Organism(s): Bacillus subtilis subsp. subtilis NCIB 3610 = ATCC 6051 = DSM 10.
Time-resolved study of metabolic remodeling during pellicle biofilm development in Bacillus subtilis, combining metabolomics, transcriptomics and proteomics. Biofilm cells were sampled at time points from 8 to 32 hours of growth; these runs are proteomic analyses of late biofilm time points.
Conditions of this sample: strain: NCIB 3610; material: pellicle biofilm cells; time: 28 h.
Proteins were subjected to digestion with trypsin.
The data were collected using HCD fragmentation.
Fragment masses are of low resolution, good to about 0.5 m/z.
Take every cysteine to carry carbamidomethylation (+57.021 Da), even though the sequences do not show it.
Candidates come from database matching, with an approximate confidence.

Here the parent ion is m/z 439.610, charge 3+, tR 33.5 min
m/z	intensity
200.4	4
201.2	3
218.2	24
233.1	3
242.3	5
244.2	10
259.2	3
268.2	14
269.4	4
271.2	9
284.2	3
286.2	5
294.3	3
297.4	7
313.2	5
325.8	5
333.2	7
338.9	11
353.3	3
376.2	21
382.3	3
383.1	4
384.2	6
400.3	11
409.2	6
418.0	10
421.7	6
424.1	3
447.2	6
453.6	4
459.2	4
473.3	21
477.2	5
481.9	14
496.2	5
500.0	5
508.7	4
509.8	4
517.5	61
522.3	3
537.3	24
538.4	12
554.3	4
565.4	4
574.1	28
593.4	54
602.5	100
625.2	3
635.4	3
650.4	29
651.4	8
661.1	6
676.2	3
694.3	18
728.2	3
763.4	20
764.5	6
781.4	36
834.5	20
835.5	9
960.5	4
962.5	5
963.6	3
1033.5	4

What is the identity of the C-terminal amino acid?
Lysine, symbol K.

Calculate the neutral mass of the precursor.
1315.808 Da, the result of (m/z minus 1.00728) times 3.

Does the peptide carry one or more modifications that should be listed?
The answer is no.

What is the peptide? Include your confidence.
LGIAQAILHRPK
Chance of being right: 0.99

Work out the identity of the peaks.
y(2) 244.2, y(3) 400.3, y(4) 537.3, y(5) 650.4, y(6) 763.4, y(7) 834.5, y(7)^2 418.0, y(8) 962.5, y(8)^2 481.9, y(9) 1033.5, y(9)^2 517.5, y(10)^2 574.1, y(11)^2 602.5, b(3) 284.2, b(6) 554.3, y(8)-17^2 or y(8)-18^2 473.3, y(5)+i 651.4, y(6)+i 764.5, y(7)+i 835.5, y(8)+i 963.6

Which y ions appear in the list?
y2, y3, y4, y5, y6, y7, y8, y9, y10 and y11.

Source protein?
Uncharacterized ABC transporter ATP-binding protein YdbJ (ydbJ, P96605), residues 142 to 153.